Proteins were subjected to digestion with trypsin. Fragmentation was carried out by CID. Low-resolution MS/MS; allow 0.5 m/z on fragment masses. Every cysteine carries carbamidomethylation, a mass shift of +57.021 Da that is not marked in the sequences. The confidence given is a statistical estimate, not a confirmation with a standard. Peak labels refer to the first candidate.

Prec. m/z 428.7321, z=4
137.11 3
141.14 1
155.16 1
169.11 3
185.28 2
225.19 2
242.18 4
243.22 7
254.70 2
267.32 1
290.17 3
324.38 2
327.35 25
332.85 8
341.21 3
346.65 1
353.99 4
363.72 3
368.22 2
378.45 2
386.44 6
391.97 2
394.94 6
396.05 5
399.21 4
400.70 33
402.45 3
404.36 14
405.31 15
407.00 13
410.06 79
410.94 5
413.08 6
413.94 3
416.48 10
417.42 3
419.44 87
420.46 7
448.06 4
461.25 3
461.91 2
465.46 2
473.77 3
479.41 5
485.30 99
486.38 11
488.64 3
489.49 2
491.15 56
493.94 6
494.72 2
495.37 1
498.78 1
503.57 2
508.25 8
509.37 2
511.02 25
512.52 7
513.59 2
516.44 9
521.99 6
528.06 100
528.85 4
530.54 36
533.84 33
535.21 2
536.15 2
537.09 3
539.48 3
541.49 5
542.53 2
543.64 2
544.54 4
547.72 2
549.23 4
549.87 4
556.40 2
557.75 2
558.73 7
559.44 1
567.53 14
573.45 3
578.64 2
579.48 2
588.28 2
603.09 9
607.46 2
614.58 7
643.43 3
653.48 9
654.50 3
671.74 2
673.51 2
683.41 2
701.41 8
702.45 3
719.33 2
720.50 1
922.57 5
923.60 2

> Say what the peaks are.
  485.30 y4+
  556.40 y5+
  653.48 y6+
  327.35 y6++
  511.02 y9++
  567.53 y10++
  603.09 y11++
  533.84 y14+++
  242.18 b2+
  508.25 b4+
  922.57 b8+
  530.54 b9++
  410.06 b11+++
  491.15 y13+++ or b4-NH3+
  486.38 y4+ iso1
  509.37 b4+ iso1
  654.50 y6+ iso1
  923.60 b8+ iso1

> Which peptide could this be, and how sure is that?
  LQEHAIVMHPAPVNR, 0.99

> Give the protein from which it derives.
Aspartate carbamoyltransferase catalytic subunit (pyrB, A6QGA1), residues 243 to 257.

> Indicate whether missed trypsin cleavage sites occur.
No.

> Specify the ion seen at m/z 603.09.
Peak m/z 603.09 -> y11++: the last 11 residues (AIVMHPAPVNR), charge 2+.